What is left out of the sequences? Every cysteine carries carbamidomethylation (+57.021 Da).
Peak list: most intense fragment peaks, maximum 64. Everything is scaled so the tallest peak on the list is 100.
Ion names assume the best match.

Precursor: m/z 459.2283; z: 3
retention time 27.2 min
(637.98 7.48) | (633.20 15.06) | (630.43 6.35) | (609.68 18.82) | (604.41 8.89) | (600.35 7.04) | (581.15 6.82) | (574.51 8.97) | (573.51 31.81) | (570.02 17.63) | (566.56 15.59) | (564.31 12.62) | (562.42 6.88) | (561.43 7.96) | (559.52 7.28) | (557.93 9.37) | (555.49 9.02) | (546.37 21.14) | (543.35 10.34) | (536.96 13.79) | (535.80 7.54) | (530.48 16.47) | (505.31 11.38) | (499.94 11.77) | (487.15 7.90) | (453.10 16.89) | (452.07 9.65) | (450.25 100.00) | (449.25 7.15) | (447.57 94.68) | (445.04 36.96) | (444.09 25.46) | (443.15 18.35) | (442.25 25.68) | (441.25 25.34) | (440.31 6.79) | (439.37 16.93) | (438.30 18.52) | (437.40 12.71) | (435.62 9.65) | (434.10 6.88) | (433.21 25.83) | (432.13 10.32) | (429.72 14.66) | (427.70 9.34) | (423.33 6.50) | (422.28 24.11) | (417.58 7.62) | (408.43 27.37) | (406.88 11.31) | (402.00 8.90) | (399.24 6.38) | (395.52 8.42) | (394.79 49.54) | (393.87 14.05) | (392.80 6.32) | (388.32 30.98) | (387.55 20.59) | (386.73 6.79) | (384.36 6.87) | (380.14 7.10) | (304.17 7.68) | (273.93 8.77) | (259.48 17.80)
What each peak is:
394.79,y6++
388.32,b3
546.37,y4
438.30,y7++
536.96,b9++
304.17,y2
559.52,y9++
Likeliest peptide: EEEISELK[Carbamyl]AER
P(correct): 0.85
Modified residues: carbamylation on K8
Chemical formula: C56H94N16O24
Monoisotopic mass: 1374.6627 Da
Error: +0.3 ppm
Explained intensity: 14%
Backbone bonds with an ion: 6 of 10
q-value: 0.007
Neutral mass: 1374.663 Da

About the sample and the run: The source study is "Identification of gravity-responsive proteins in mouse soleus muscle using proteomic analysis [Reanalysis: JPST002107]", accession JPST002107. The sample analysed here came from Mus musculus. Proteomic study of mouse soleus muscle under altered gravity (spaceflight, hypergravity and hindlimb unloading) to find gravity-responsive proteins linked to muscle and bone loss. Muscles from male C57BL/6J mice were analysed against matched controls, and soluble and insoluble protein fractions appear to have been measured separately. Soleus muscle proteins, apparently split into soluble and insoluble fractions, tryptic digestion, LC-MS/MS data-dependent acquisition on LTQ Orbitrap Elite; Mascot search against UniProt, 1% FDR; label-free quantification in Progenesis. Sample conditions: strain: C57BL/6J; material: soleus muscle; treatment: hypergravity. Digest: trypsin. The mass spectrometer used for acquisition was LTQ Orbitrap Elite. Fragment m/z values are accurate only to about 0.5.